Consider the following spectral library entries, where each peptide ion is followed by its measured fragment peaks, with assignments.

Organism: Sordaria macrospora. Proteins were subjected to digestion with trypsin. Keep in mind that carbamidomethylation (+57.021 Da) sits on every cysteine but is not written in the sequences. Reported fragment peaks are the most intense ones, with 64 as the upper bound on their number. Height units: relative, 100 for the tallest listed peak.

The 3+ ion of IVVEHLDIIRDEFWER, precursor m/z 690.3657
m/z=143.118, abundance=2
m/z=159.091, abundance=3, ion=immonium W
m/z=171.149, abundance=3
m/z=175.119, abundance=13, ion=y1
m/z=181.097, abundance=3
m/z=183.149, abundance=8
m/z=185.165, abundance=42, ion=a2
m/z=199.144, abundance=2
m/z=201.123, abundance=3
m/z=211.144, abundance=4
m/z=213.160, abundance=26, ion=b2
m/z=229.118, abundance=3
m/z=249.098, abundance=3
m/z=251.150, abundance=2
m/z=267.109, abundance=3
m/z=280.166, abundance=3
m/z=312.227, abundance=2, ion=b3
m/z=315.175, abundance=3
m/z=340.188, abundance=7
m/z=366.177, abundance=6, ion=internal-VEH
m/z=439.255, abundance=4
m/z=543.610, abundance=6
m/z=543.945, abundance=20
m/z=580.952, abundance=6
m/z=586.958, abundance=4
m/z=594.326, abundance=5
m/z=605.331, abundance=2
m/z=605.837, abundance=5
m/z=619.983, abundance=16
m/z=632.830, abundance=7
m/z=637.306, abundance=6, ion=y4
m/z=653.004, abundance=12
m/z=658.335, abundance=12
m/z=681.854, abundance=2
m/z=746.885, abundance=11
m/z=766.350, abundance=8, ion=y5
m/z=771.412, abundance=5
m/z=806.418, abundance=2
m/z=814.916, abundance=16, ion=y12^2+
m/z=815.414, abundance=47
m/z=815.905, abundance=4
m/z=870.460, abundance=4
m/z=870.929, abundance=10, ion=y13-NH3^2+
m/z=871.474, abundance=3
m/z=873.425, abundance=5
m/z=879.935, abundance=27
m/z=881.384, abundance=2, ion=y6
m/z=920.467, abundance=2, ion=y14-NH3^2+
m/z=928.975, abundance=21, ion=y14^2+
m/z=929.465, abundance=100
m/z=935.524, abundance=4
m/z=978.495, abundance=2, ion=y15^2+
m/z=979.001, abundance=17
m/z=984.453, abundance=2
m/z=999.532, abundance=8
m/z=1091.579, abundance=2
m/z=1164.532, abundance=6
m/z=1263.610, abundance=2
m/z=1263.649, abundance=24, ion=y9
m/z=1362.623, abundance=2
m/z=1461.700, abundance=8
m/z=1463.716, abundance=2
m/z=1491.759, abundance=27, ion=y11
m/z=1757.860, abundance=38, ion=y13
How sure: 99%

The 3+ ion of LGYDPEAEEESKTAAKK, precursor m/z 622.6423
m/z=129.100, abundance=26
m/z=136.076, abundance=53, ion=immonium Y
m/z=141.304, abundance=2
m/z=143.118, abundance=5, ion=a2
m/z=147.112, abundance=5, ion=y1
m/z=171.113, abundance=15, ion=b2
m/z=187.144, abundance=11
m/z=193.097, abundance=6, ion=internal-GY-CO
m/z=199.108, abundance=6, ion=internal-PE-CO
m/z=200.138, abundance=3, ion=internal-AK
m/z=204.086, abundance=3
m/z=215.138, abundance=4
m/z=221.090, abundance=5, ion=internal-GY
m/z=227.103, abundance=15, ion=internal-PE
m/z=233.091, abundance=3
m/z=253.983, abundance=2
m/z=275.208, abundance=5, ion=y2
m/z=279.097, abundance=14, ion=internal-YD
m/z=298.140, abundance=10, ion=internal-PEA
m/z=301.791, abundance=9
m/z=336.118, abundance=6, ion=internal-GYD
m/z=342.131, abundance=5, ion=internal-DPE
m/z=427.179, abundance=4, ion=internal-PEAE
m/z=449.203, abundance=14, ion=b4
m/z=518.330, abundance=3, ion=y5
m/z=596.310, abundance=8, ion=y11^2+
m/z=636.306, abundance=3
m/z=671.327, abundance=5
m/z=685.272, abundance=6
m/z=700.356, abundance=6, ion=y13-H2O^2+
m/z=709.362, abundance=100, ion=y13^2+
m/z=733.460, abundance=8, ion=y7
m/z=766.870, abundance=13, ion=y14^2+
m/z=862.496, abundance=5, ion=y8
m/z=876.915, abundance=23, ion=y16^2+
m/z=991.535, abundance=19, ion=y9
m/z=1120.586, abundance=16, ion=y10
m/z=1191.617, abundance=18, ion=y11
m/z=1271.584, abundance=6
m/z=1320.628, abundance=6
How sure: 99%